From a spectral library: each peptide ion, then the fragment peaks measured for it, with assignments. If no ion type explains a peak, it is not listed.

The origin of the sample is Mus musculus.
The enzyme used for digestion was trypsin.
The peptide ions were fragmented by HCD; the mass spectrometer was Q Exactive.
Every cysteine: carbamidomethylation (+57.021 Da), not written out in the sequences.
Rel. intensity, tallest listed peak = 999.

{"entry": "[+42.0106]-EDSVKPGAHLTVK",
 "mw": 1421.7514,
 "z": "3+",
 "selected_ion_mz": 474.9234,
 "peak_mz": [102.055, 110.071, 129.102, 130.086, 144.065, 147.112, 246.180, 251.149, 269.076, 287.087, 347.228, 354.212, 356.109, 411.744, 460.312, 568.842, 577.308, 597.371, 725.430, 822.480],
 "rel_int": [89, 292, 999, 269, 159, 256, 83, 51, 57, 59, 64, 66, 50, 175, 110, 56, 86, 50, 81, 360],
 "annotation": ["immonium E", "immonium H", "y1-H2O", "y1-NH3", "a1", "y1", "y2", "internal HL", "b2-H2O", "b2", "y3", "y7-H2O(2+)", "b3-H2O", "y8(2+)", "y4", "y11(2+)", "internal PGAHLT", "y5", "y7", "y8"]}
Confidence: very high, 99%